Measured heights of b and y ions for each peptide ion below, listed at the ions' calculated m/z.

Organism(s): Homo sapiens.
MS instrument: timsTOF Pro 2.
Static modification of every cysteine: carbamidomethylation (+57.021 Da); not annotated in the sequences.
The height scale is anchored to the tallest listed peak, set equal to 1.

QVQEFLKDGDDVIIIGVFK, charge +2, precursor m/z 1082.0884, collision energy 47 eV
<peaks>
294.181,0.38 [y2]
393.250,0.44 [y3]
450.271,0.41 [y4]
563.355,1.00 [y5]
632.304,0.32 [b5]
676.439,0.65 [y6]
745.388,0.35 [b6]
1003.619,0.17 [y9]
1160.558,0.19 [b10]
1290.694,0.38 [y12]
1418.789,0.21 [y13]
1600.822,0.19 [b14]
</peaks>

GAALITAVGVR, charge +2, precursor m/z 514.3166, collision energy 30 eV
<peaks>
129.066,0.45 [b2]
175.119,0.78 [y1]
200.103,0.09 [b3]
313.187,0.22 [b4]
430.277,0.22 [y4]
501.314,0.39 [y5]
602.362,1.00 [y6]
697.424,0.70 [b8]
715.446,0.98 [y7]
828.530,0.52 [y8]
899.567,0.19 [y9]
</peaks>

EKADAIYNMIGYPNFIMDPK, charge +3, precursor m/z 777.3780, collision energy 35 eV
<peaks>
244.166,0.44 [y2]
314.669,0.58 [b6++]
359.193,0.19 [y3]
444.209,0.27 [b4]
453.222,0.19 [b8++]
481.244,0.54 [y8++]
490.233,0.24 [y4]
518.742,0.25 [b9++]
562.776,0.59 [y9++]
603.317,0.18 [y5]
628.330,0.49 [b6]
647.829,0.35 [y11++]
685.326,0.19 [b12++]
713.349,0.55 [y12++]
750.385,0.19 [y6]
791.393,0.21 [b7]
864.409,0.29 [b15++]
864.428,0.29 [y7]
905.436,0.50 [b8]
961.481,1.00 [y8]
1036.477,0.37 [b9]
1124.544,0.30 [y9]
1149.561,0.47 [b10]
1181.566,0.58 [y10]
1206.582,0.09 [b11]
1294.650,0.10 [y11]
</peaks>

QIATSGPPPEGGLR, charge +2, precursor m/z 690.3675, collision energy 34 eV
<peaks>
242.150,0.60 [b2]
313.187,0.19 [b3]
402.246,0.91 [y4]
558.288,0.45 [b6]
628.341,0.25 [y6]
725.394,0.72 [y7]
822.447,0.23 [y8]
879.468,0.49 [y9]
966.500,0.64 [y10]
1067.548,0.85 [y11]
1138.585,0.26 [y12]
1251.669,1.00 [y13]
</peaks>

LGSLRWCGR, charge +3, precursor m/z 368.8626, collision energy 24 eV
<peaks>
232.140,0.24 [y2]
258.145,0.22 [b3]
367.679,0.35 [y5++]
392.171,0.09 [y3]
424.221,0.65 [y6++]
467.737,0.32 [y7++]
496.248,1.00 [y8++]
578.250,0.99 [y4]
</peaks>

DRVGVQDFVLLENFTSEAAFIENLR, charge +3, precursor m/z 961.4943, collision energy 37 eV
<peaks>
272.135,0.12 [b2]
288.203,0.17 [y2]
371.204,0.05 [b3]
402.246,0.43 [y3]
459.227,0.21 [b8++]
508.762,0.06 [b9++]
527.294,0.09 [b5]
531.289,1.00 [y4]
565.304,0.34 [b10++]
575.299,0.27 [y10++]
621.846,0.35 [b11++]
625.822,0.19 [y11++]
644.373,0.45 [y5]
655.352,0.28 [b6]
686.367,0.27 [b12++]
699.357,0.12 [y12++]
743.388,0.10 [b13++]
770.379,0.23 [b7]
791.441,0.44 [y6]
816.923,0.23 [b14++]
820.899,0.10 [y14++]
862.478,0.30 [y7]
867.446,0.05 [b15++]
877.441,0.13 [y15++]
910.963,0.23 [b16++]
917.448,0.32 [b8]
933.515,0.27 [y8]
933.983,0.09 [y16++]
975.484,0.12 [b17++]
983.518,0.10 [y17++]
1011.002,0.05 [b18++]
1016.516,0.18 [b9]
1046.521,0.10 [b19++]
1057.052,0.12 [y18++]
1062.558,0.21 [y9]
1120.055,0.09 [b20++]
1129.600,0.25 [b10]
1149.590,0.20 [y10]
1176.597,0.05 [b21++]
1241.118,0.11 [b22++]
1242.684,0.17 [b11]
1250.638,0.20 [y11]
1298.140,0.09 [b23++]
1354.682,0.16 [b24++]
1371.727,0.04 [b12]
1397.706,0.11 [y12]
1485.770,0.13 [b13]
1511.749,0.17 [y13]
1632.838,0.12 [b14]
1640.792,0.13 [y14]
</peaks>

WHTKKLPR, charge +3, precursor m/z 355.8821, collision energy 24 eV
<peaks>
257.179,0.98 [y4++]
272.172,1.00 [y2]
385.256,1.00 [y3]
425.193,0.58 [b3]
440.280,0.46 [y7++]
513.351,0.93 [y4]
641.446,0.54 [y5]
681.383,0.17 [b5]
742.493,0.95 [y6]
</peaks>

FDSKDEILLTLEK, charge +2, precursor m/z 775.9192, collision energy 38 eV
<peaks>
276.155,0.16 [y2]
350.135,0.40 [b3]
389.239,1.00 [y3]
478.230,0.53 [b4]
490.287,0.93 [y4]
593.257,0.61 [b5]
603.371,0.81 [y5]
716.455,0.83 [y6]
722.299,0.53 [b6]
829.539,0.49 [y7]
835.383,0.14 [b7]
948.467,0.93 [b8]
958.582,0.47 [y8]
1061.551,0.14 [b9]
1073.609,0.37 [y9]
1162.599,0.14 [b10]
1201.704,0.14 [y10]
1288.736,0.63 [y11]
1404.726,0.39 [b12]
</peaks>